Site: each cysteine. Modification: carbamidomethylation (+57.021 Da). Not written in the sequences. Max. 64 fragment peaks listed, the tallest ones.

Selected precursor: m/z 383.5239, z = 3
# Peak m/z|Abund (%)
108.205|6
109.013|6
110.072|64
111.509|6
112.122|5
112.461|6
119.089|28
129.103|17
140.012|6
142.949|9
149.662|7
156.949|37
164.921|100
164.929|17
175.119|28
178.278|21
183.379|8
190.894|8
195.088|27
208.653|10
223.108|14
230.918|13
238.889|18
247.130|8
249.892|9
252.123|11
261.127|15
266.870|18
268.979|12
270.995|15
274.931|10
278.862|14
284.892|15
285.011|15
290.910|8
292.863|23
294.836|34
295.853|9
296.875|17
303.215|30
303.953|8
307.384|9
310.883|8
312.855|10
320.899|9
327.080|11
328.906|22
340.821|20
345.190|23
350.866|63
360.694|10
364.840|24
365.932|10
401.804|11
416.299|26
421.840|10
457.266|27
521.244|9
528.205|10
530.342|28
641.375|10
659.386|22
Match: HGS[Phospho]KENLKR
Confidence: 0.99
Modified residues: phosphorylation on S3
Formula: C44H78N17O17P
Calculated mass: 1147.5499 Da
Explained intensity: 32%
Measured neutral mass: 1147.550 Da
Peaks accounted for:
ion	m/z
y1 +R	175.12
y2 +K	303.22
y3 +L	416.30
y3^2	208.65
y4 +N	530.34
y5 +E	659.39
b2 +HG	195.09
y5-H2O	641.38
y8-H3PO4^2	457.27
b5-H3PO4	521.24
b5-H3PO4^2	261.13
precursor-H3PO4^3	350.87
immonium H	110.07

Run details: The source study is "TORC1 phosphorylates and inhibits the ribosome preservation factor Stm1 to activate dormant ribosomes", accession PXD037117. Organisms in this study: Saccharomyces cerevisiae and Homo sapiens. Conditions of this sample: extract: phosphopeptides (Fe(III)-IMAC enrichment). MS used: Orbitrap Fusion Lumos.